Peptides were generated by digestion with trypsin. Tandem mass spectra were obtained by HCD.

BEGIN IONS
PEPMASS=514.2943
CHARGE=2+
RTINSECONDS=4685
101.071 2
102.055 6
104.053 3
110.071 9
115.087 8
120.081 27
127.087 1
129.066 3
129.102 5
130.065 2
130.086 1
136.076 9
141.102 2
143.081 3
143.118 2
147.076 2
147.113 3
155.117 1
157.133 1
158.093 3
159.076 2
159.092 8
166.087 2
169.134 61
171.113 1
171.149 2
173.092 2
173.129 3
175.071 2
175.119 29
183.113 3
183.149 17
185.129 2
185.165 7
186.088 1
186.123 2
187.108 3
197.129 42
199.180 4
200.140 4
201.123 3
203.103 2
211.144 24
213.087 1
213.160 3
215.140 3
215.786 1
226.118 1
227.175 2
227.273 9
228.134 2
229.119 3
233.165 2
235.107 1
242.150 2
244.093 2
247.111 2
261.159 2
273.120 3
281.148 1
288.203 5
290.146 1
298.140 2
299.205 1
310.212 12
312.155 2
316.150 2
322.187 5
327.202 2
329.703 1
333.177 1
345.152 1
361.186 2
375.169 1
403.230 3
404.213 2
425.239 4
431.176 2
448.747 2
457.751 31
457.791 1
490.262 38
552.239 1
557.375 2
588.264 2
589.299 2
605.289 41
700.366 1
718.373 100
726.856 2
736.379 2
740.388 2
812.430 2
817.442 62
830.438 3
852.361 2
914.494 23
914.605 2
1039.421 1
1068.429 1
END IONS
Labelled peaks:
m/z 175.119: y1 +R
m/z 290.146: y2 +D
m/z 403.230: y3 +L
m/z 490.262: y4 +S
m/z 605.289: y5 +D
m/z 718.373: y6 +I
m/z 817.442: y7 +V
m/z 914.494: y8 +P
m/z 457.751: y8^2
m/z 211.144: b2 +LP
m/z 310.212: b3 +V
m/z 158.093: y1-17
m/z 273.120: y2-17
m/z 588.264: y5-17
m/z 700.366: y6-18
m/z 448.747: y8-18^2
m/z 183.149: a2
m/z 169.134: int. PV-28
m/z 173.129: int. SL-28
m/z 183.113: int. SL-18
m/z 185.165: int. VI-28
m/z 197.129: int. PV
m/z 201.123: int. SL
m/z 213.160: int. VI
m/z 229.119: int. ID
m/z 298.140: int. IDS-18
m/z 316.150: int. IDS
m/z 425.239: int. PVID
m/z 431.176: int. DSLD
Assignment: LPVIDSLDR
Match probability: 99%
Elemental formula: C45H78N12O15
Monoisotopic mass: 1026.5710 Da
Intensity explained: 72%
Observed mass: 1026.574 Da
Residues whose order the peaks leave open: none